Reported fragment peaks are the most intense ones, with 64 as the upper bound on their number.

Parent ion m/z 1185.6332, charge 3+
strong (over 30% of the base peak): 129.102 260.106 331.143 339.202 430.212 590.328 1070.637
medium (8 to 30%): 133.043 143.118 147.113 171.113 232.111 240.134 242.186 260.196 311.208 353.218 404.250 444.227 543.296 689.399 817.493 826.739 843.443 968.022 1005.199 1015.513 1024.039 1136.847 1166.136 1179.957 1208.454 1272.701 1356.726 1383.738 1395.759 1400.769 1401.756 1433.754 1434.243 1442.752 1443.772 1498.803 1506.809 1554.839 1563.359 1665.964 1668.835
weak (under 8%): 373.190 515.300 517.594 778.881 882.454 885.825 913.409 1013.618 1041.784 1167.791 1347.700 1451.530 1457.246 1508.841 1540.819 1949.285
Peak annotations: y(1) at 147.113 | y(2) at 260.196 | y(4) at 404.250 | y(5) at 590.328 | y(6) at 689.399 | y(7) at 817.493 | y(9) at 1013.618 | y(10) at 1070.637 | y(12) at 1272.701 | y(13) at 1401.756 | y(21)++ at 1166.136 | y(25)++ at 1356.726 | y(27)++ at 1442.752 | y(28)++ at 1506.809 | y(29)++ at 1563.359 | b(2) at 171.113 | b(3) at 331.143 | b(4) at 430.212 | b(5) at 543.296 | b(8) at 843.443 | b(27)++ at 1433.754 | y(1)-H2O at 129.102 | y(2)-H2O at 242.186 | y(13)-H2O at 1383.738 | y(18)-H2O++ at 1015.513 | y(25)-H2O++ at 1347.700 | y(27)-NH3++ at 1434.243 | y(29)-NH3++ at 1554.839 | b(9)-H2O at 882.454 | a(2) at 143.118 | a(5) at 515.300 | parent-NH3+++ at 1179.957 | internal-VC(+57.02)-CO at 232.111 | internal-VC(+57.02) at 260.106 | internal-C(+57.02)VL at 373.190 | internal-WGSI at 444.227 | C(cam) immonium at 133.043
Peptide candidates:
* AVC(+57.02)VLKGDGPVQGIINFEQKESN(+0.98)GPVKVWGSIK, secure
Modifications: carbamidomethylation on C3 and deamidation on N23; Molecular formula: C159H256N42O48S; Mass error: +4.9 ppm; Matched intensity: 70%; From protein: Superoxide dismutase [Cu-Zn] (SOD1, P00441); Taxon: Homo sapiens; Precursor neutral mass: 3553.878 Da

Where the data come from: Species: Homo sapiens. Digest: trypsin. The fragmentation method was HCD.